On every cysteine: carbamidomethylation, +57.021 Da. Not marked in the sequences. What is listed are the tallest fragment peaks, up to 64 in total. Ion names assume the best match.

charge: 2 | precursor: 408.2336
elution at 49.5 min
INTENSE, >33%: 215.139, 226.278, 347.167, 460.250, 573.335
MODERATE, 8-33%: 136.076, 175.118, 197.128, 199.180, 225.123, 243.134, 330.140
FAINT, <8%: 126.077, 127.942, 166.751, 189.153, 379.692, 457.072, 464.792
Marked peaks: no assignments
Top candidate: unidentified
Measured neutral mass: 814.453 Da

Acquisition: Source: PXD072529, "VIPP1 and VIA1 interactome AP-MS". The study's record names Synechocystis sp. PCC 6803 and Chlamydomonas reinhardtii. The sample: extract: co-immunoprecipitation eluate, in-gel trypsin digest. Peptides were generated by digestion with trypsin. Ion dissociation was performed by HCD.